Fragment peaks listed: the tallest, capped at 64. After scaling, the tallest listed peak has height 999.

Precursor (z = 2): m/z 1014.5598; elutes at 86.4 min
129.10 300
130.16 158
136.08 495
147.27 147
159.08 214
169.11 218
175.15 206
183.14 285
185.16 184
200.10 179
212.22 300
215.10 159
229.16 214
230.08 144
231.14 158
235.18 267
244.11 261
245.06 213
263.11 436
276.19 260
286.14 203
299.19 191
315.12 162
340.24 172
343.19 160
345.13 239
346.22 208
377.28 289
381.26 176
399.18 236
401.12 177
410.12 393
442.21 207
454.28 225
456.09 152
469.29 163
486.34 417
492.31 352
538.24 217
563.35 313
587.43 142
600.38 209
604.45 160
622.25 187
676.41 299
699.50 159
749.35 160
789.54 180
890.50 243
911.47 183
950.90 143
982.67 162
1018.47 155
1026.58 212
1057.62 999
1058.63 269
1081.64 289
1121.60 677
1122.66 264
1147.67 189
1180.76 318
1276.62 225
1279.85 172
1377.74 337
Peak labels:
| m/z | ion |
|---|---|
| 147.27 | y1 +K |
| 486.34 | y4 +PNK |
| 600.38 | y5 +N |
| 699.50 | y6 +V |
| 911.47 | y8 +VL |
| 982.67 | y9 +A |
| 1081.64 | y10 +V |
| 1180.76 | y11 +V |
| 1279.85 | y12 +V |
| 159.08 | b2 +AS |
| 749.35 | b7 |
| 129.10 | y1-H2O |
| 469.29 | y4-NH3 |
| 212.22 | b3-H2O |
| 340.24 | b4-H2O |
Top hit: ASAQFDEVVVAVLVNPNKK
Chance of being right: 99%
Molecular formula: C91H150N24O28; Intensity explained: 21%; Protein: Phosphopantetheine adenylyltransferase (coaD, A0QV16); Organism: Mycolicibacterium smegmatis

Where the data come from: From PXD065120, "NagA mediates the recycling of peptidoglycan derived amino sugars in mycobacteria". Material from Mycolicibacterium smegmatis was analysed. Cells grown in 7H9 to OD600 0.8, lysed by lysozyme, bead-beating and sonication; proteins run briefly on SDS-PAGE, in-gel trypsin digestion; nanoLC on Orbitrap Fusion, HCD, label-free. Sample conditions: material: whole cells; medium: Middlebrook 7H9; time: mid-exponential phase (OD600 0.8); genotype: wild type. Cleaved with trypsin. Acquired on Orbitrap Fusion. Low-resolution MS/MS; allow 0.5 m/z on fragment masses.